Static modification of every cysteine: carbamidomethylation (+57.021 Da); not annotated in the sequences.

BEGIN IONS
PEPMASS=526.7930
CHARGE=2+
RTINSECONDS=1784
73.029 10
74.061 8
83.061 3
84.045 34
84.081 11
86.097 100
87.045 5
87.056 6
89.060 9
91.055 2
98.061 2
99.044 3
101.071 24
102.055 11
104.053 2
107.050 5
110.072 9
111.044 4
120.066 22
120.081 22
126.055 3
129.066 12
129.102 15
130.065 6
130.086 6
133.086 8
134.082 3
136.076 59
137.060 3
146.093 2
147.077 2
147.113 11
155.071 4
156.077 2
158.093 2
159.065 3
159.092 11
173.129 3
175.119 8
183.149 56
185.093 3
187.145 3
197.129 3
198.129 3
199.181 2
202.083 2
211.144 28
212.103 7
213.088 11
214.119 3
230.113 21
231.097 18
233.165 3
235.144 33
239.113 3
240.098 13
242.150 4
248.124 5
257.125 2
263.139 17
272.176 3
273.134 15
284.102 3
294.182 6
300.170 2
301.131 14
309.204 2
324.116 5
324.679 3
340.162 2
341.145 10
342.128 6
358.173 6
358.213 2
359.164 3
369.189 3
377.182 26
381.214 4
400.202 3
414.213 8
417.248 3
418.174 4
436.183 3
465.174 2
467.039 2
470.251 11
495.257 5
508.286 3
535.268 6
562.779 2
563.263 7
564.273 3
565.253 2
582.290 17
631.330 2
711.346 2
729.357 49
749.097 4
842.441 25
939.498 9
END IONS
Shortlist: {"IPLFSNSFK": 0.99}
Chemical formula: C51H77N11O13; Monoisotopic mass: 1051.5702 Da; Matched intensity: 40%; Organism: Plasmodium falciparum; Measured neutral mass: 1051.571 Da
Peak labels: 84.08 is immonium K-NH3, 86.10 is immonium L/I, 87.06 is immonium N, 120.08 is immonium F, 129.10 is y1-H2O, 130.09 is y1-NH3, 147.11 is y1, 183.15 is a2, 211.14 is b2, 294.18 is y2, 358.21 is internal PLF, 381.21 is y3, 436.18 is internal FSNS, 470.25 is y8++, 495.26 is y4, 564.27 is y5-H2O, 582.29 is y5, 711.35 is y6-H2O, 729.36 is y6, 842.44 is y7, 939.50 is y8

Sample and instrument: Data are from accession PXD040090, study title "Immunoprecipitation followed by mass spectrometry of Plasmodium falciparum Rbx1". In terms of species, the sample is from Plasmodium falciparum 3D7. Proteolysis was carried out with trypsin. Instrument used: Q Exactive HF. Fragmentation used: HCD.